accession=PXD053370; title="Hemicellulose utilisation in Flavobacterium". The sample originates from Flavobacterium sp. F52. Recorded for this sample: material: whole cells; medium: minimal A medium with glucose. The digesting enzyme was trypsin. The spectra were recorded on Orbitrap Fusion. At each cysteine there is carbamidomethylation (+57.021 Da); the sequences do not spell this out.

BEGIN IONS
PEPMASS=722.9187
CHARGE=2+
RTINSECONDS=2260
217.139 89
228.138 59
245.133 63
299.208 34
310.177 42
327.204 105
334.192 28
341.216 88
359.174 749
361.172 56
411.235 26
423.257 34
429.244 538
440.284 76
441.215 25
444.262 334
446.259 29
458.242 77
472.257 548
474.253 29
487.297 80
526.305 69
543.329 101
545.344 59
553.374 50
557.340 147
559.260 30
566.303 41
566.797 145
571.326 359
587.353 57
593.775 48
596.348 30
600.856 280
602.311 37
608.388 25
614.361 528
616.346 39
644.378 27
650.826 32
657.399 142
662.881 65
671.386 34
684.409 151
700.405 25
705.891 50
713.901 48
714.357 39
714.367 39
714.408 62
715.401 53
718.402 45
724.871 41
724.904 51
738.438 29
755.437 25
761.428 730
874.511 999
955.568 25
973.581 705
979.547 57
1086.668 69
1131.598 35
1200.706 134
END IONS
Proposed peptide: MINIVLFGKPGAGK - very strong
Bond coverage: 9 of 13
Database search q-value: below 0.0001
Precursor neutral mass: 1443.823 Da
Order taken from the database: P10-K14
Annotated peaks: a(2) at 217.14, b(2) at 245.13, NIV internal at 327.20, INI internal at 341.22, b(3) at 359.17, y(5) at 429.24, INIV internal at 440.28, a(4) at 444.26, b(4) at 472.26, y(10)++ at 487.30, a(5) at 543.33, y(6) at 557.34, b(5) at 571.33, y(12)++ at 600.86, y(7) at 614.36, y(13)++ at 657.40, b(6) at 684.41, prec-NH3++ at 714.41, y(8) at 761.43, y(9) at 874.51, y(10) at 973.58, y(11) at 1086.67, y(12) at 1200.71